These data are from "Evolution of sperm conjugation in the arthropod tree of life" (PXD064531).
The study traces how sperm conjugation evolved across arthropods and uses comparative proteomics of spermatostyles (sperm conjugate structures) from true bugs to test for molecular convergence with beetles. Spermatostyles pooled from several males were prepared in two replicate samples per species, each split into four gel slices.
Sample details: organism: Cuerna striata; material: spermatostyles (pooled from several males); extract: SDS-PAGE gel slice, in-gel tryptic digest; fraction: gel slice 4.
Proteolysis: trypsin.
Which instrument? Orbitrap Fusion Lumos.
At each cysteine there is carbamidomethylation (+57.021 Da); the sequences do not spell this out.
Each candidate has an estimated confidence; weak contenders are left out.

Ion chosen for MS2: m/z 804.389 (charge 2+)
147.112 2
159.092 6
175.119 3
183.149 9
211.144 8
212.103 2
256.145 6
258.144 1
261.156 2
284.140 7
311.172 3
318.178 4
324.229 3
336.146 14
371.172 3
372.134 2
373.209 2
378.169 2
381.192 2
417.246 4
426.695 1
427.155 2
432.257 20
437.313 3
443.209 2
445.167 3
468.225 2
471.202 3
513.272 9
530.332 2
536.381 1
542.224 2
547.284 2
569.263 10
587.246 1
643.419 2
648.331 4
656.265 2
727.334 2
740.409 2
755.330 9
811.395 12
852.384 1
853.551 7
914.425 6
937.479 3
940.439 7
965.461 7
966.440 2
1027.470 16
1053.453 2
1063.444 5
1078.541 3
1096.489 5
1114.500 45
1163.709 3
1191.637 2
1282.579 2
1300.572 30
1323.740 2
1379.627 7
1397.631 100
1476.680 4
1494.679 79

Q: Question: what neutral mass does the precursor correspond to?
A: Computed: 1606.763 Da. Method: (m/z − 1.00728) × 2.

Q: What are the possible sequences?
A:
1. IPPWSSEYTDSIGR (99%)

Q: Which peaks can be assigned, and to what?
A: {"159.092": "W immonium", "175.119": "y(1)", "183.149": "a(2)", "211.144": "b(2)", "256.145": "int. PW-CO", "258.144": "int. SIG", "284.140": "int. PW", "371.172": "int. PWS", "381.192": "int. PPW", "432.257": "y(4)", "468.225": "int. PPWS", "547.284": "y(5)", "587.246": "int. PWSSE", "648.331": "y(6)", "811.395": "y(7)", "940.439": "y(8)", "1027.470": "y(9)", "1096.489": "y(10)-H2O", "1114.500": "y(10)", "1282.579": "y(11)-H2O", "1300.572": "y(11)", "1379.627": "y(12)-H2O", "1397.631": "y(12)", "1476.680": "y(13)-H2O", "1494.679": "y(13)"}

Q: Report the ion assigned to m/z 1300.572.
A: The ion at m/z 1300.572 is y(11), corresponding to the last 11 residues (WSSEYTDSIGR), charge 1+.

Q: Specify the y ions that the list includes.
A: y1, y4, y5, y6, y7, y8, y9, y10, y11, y12 and y13.

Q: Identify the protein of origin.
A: Uncharacterized protein (g.23122, A0A1B6FGV6, Cuerna arida), residues 288 to 301.

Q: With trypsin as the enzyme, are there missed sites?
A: No missed cleavages.